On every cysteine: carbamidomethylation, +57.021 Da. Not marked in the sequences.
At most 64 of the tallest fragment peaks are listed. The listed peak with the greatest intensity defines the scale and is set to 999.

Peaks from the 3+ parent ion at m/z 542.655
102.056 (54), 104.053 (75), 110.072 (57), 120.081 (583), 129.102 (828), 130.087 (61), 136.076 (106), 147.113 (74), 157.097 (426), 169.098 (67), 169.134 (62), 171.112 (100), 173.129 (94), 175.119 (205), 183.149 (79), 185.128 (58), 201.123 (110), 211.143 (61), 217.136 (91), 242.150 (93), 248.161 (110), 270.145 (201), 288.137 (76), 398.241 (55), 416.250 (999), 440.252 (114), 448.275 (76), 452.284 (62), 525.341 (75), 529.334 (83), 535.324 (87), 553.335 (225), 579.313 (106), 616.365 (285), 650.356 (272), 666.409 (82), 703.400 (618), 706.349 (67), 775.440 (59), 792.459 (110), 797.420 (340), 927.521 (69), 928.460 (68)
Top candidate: TPIGALLGSLSSLPATK [0.99]
Mods: none
Calculated mass: 1624.9400 Da
Backbone bonds with an ion: 8 of 16
Observed mass: 1624.943 Da
Order not shown by the fragments: T1-A5, L7-L10, P14-A15
Assignments: {"y1-H2O": 129.102, "y1-NH3": 130.087, "y1": 147.113, "a2": 171.112, "int. IGA": 242.150, "y2": 248.161, "int. PAT": 270.145, "y4-H2O": 398.241, "y4": 416.250, "b5": 440.252, "int. PIGAL": 452.284, "a6": 525.341, "y5": 529.334, "b6-H2O": 535.324, "b6": 553.335, "y6": 616.365, "y7": 703.400, "b9-H2O": 792.459}

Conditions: Protein cleavage by trypsin. Instrument of acquisition: Q Exactive.